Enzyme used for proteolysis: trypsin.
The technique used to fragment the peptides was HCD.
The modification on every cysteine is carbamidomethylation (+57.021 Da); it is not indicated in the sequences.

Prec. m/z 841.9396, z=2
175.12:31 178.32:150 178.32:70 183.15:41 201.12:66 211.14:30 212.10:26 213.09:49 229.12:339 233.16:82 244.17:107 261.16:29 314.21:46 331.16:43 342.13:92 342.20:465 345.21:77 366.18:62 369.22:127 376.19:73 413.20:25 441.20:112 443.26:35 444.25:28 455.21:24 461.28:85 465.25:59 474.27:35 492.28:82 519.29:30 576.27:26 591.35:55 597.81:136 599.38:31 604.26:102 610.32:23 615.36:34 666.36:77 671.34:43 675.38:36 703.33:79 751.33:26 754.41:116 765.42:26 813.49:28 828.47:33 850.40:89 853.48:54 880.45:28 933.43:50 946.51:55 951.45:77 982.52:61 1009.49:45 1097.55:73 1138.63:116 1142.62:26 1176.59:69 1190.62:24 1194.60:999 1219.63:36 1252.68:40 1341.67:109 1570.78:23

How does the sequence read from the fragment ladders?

The precursor sits at m/z 841.9396 with charge 2+, so the neutral mass is 1681.865 Da.

y series, reading in from the C-terminus, initial value water plus a proton (19.018):
y2 244.17: +225.15 = maybe K + P; order not shown
y3 345.21: +101.04 = T
y4 492.28: +147.07 = F
y5 591.35: +99.07 = V
y6 754.41: +163.06 = Y
y7 853.48: +99.07 = V
y8 982.52: +129.04 = E
y9 1097.55: +115.03 = D
y10 1194.60: +97.05 = P
y11 1341.67: +147.07 = F
Step from the last y ion to MH+: 341.20 = residues not identified by this step

The b ladder begins at 1.007 (a proton) and is read from the N-terminus:
b2 229.12: +228.11 = maybe D + L/I, or E + V, or M + P; order not shown
b3 342.20: +113.08 = L/I

Reading, N- to C-terminus: {228.11}LFPDEVYVFT{225.15} (unresolved stretches are given as masses). I and L are not distinguished.

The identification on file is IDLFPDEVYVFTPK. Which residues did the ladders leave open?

228.11 = ID (calculated 228.111)
225.15 = PK (calculated 225.148)
Whole peptide: calculated 1681.860 Da, measured 1681.865.

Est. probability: 0.99
Peak annotations: 1194.60 y10; 342.20 b3; 229.12 b2; 597.81 y10^2+; 754.41 y6; 441.20 int. PDEV; 1341.67 y11; 244.17 y2; 604.26 int. PDEVY; 342.13 int. PDE; 233.16 int. LF-28; 492.28 y4; 703.33 int. PDEVYV; 345.21 y3; 1097.55 y9; 376.19 int. DLF; 1176.59 y10-18; 201.12 a2; 982.52 y8; 591.35 y5; 853.48 y7; 213.09 int. PD; 314.21 a3; 671.34 y11^2+; 474.27 y4-18; 261.16 int. LF